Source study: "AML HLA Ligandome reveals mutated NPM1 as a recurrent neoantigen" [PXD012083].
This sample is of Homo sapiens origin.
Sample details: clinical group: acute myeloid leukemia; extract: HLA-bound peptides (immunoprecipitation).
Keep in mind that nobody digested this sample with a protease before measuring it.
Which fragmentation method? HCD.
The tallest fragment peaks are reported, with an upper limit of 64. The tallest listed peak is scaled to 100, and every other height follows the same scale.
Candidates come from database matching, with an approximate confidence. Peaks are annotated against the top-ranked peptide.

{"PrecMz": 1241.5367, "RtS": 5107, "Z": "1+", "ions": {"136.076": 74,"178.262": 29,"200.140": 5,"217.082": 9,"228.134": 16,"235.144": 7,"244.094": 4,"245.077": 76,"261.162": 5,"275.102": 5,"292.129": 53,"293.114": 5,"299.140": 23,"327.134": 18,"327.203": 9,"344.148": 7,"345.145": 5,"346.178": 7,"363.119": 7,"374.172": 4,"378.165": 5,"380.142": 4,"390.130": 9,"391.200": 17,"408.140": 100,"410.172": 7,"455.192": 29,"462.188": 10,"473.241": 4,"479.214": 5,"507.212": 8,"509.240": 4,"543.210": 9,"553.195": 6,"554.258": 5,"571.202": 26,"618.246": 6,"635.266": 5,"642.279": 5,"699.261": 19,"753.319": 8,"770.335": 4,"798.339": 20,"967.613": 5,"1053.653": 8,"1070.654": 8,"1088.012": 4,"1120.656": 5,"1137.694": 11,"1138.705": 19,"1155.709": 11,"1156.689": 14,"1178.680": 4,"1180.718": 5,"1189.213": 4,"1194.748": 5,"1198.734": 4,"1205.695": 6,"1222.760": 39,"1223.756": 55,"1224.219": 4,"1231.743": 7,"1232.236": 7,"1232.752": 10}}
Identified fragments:
345.145: y2 +YY
245.077: b2 +DE
408.140: b3 +Y
571.202: b4 +Y
699.261: b5 +Q
798.339: b6 +V
327.134: y2-H2O
553.195: b4-H2O
217.082: a2
380.142: a3
543.210: a4
770.335: a6
327.203: internal QVV
391.200: internal YQV
455.192: internal YYQ
554.258: internal YYQV
136.076: immonium Y
Proposed sequence: DEYYQVVYY (99%)
Modifications: none
Calculated monoisotopic mass: 1240.5288 Da
Error: +0.5 ppm
Matched intensity: 47%
Protein: Uncharacterized protein C1orf54 (C1orf54, Q8WWF1)
Location: 28-36
Neutral mass: 1240.529 Da
Order not fixed by the main ion series: D1-E2